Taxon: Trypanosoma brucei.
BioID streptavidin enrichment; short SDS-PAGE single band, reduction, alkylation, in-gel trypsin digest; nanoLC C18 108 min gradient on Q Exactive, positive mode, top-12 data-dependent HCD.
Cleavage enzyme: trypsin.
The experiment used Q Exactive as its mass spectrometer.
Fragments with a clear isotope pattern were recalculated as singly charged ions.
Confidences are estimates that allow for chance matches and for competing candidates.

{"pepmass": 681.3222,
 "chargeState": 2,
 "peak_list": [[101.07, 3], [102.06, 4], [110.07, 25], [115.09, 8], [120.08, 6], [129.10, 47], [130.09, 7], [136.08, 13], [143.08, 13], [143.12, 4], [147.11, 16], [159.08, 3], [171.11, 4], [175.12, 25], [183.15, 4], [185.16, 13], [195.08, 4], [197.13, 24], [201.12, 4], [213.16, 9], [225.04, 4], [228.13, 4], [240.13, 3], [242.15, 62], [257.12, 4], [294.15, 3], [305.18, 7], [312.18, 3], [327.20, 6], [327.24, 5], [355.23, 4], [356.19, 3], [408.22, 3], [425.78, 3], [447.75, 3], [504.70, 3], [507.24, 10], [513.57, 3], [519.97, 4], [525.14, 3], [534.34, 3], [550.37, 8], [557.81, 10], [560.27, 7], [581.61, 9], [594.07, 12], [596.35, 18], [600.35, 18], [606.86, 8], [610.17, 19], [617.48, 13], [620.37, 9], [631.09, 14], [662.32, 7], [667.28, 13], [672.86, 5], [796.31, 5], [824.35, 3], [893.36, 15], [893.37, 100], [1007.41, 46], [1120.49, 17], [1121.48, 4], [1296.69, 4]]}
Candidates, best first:
1) AAVINPEC(+57.02)SDGTK (confidence 0.99)
Precursor mass error: +0.4 ppm
Cleavages seen: 8 of 12
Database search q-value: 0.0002
Source protein: RNA-binding protein NOB1 (Tb11.01.2630, Q383J3)
Neutral mass: 1360.630 Da
Residues the ladder does not order: E7-C8, S9-D10, G11-T12
Peak labels: y1 +K 147.11, y3 +GT 305.18, y5 +SD 507.24, y7 +EC(+57.02) 796.31, y8 +P 893.37, y9 +N 1007.41, y10 +I 1120.49, b2 +AA 143.08, b3 +V 242.15, b4 +I 355.23, y1-H2O 129.10, y1-NH3 130.09, a2 115.09, a4 327.24, int. AV-CO 143.12, int. GT 159.08, int. AV 171.11, int. VI-CO 185.16, int. VI 213.16, int. IN 228.13, int. VIN 327.20, imm E 102.06